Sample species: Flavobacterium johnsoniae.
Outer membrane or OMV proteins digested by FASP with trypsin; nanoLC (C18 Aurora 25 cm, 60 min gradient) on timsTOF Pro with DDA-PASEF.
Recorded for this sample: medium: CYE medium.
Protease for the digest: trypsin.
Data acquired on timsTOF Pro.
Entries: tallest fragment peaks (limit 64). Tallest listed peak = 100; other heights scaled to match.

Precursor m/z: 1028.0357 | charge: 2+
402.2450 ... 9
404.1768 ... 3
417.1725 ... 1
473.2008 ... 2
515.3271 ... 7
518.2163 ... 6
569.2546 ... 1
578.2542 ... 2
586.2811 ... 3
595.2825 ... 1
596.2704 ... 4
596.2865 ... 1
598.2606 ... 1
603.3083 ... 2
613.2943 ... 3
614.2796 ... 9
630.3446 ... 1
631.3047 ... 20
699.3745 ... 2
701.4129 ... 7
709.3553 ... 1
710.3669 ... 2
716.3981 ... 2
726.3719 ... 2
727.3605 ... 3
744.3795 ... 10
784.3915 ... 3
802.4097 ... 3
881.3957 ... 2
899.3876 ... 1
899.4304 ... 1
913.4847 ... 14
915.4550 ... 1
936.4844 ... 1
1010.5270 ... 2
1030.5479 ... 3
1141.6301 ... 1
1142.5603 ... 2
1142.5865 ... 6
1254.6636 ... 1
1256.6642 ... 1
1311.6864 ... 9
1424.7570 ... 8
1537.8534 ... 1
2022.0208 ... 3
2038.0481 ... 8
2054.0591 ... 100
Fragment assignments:
- 402.25: y4
- 515.33: y5
- 701.41: y6
- 913.48: y8
- 1254.66: y11
- 1311.69: y12
- 1424.76: y13
- 1537.85: y14
- 404.18: b4
- 518.22: b5
- 631.30: b6
- 744.38: b7
- 915.46: b9
- 1142.59: b11
- 613.29: b6-18
- 614.28: b6-17
- 726.37: b7-18
- 727.36: b7-17
- 784.39: b8-17
- 1010.53: b10-18
- 603.31: a6
- 716.40: a7
- 417.17: STNN internal
Putative peptide: TSTNNIIGNINPDWIGGIR, 0.99
Calculated mass: 2054.0545 Da | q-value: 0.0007 | Source protein: SusC-like TonB-dependent receptor (Fjoh_0403, A5FMY7) | Neutral mass: 2054.057 Da | Residues the ladder does not order: T1-N4, I10-N11, P12-D13, G16-R19